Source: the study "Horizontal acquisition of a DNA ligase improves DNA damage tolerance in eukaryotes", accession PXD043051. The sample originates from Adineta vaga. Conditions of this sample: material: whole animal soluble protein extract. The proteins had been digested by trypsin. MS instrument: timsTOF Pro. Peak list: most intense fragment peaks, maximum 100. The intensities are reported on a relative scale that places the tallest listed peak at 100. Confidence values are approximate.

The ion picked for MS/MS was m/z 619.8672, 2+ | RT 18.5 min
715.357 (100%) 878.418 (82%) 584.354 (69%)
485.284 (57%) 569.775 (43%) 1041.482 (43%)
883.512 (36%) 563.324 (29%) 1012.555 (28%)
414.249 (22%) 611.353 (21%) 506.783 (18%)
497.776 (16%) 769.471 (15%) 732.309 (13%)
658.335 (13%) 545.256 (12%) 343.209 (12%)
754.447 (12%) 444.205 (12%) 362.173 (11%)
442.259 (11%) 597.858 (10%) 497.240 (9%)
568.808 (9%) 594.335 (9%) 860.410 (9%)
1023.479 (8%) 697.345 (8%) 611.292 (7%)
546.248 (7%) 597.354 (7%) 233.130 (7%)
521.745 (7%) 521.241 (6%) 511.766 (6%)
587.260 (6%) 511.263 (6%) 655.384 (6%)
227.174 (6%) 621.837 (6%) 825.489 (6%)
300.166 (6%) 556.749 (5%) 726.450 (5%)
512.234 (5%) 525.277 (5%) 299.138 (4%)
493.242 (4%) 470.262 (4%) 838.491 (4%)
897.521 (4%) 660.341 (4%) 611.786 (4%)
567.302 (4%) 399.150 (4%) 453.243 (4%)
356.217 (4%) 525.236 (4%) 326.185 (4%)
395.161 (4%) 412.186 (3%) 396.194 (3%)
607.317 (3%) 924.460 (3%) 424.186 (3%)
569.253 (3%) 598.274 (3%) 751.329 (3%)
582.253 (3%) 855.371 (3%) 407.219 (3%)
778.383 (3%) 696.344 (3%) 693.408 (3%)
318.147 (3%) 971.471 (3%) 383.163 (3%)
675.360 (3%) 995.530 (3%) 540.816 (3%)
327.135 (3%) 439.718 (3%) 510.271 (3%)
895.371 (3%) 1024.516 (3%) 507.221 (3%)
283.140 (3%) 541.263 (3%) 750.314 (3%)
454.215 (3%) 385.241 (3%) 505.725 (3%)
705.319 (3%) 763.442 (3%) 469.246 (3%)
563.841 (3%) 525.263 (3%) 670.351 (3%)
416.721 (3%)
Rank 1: LLENK(cam)VAAPAR (90%)
PTMs: carbamidomethylation on K5
Monoisotopic mass: 1237.7143 Da
Error: +4.5 ppm
Share of listed intensity explained: 38%
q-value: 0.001
Observed mass: 1237.720 Da
Order not shown by the fragments: P9-R11
Fragment annotation:
- b2, 227.174
- y3-NH3, 326.185
- y3, 343.209
- b3, 356.217
- y7++, 385.241
- y4, 414.249
- y8++, 442.259
- b4, 470.262
- y5, 485.284
- y9-H2O++, 497.776
- y9++, 506.783
- y10++, 563.324
- y6, 584.354
- prec-NH3++, 611.353
- b5, 655.384
- a6, 726.450
- b6, 754.447
- y7, 769.471
- b7, 825.489
- y8, 883.512
- y9-NH3, 995.530
- y9, 1012.555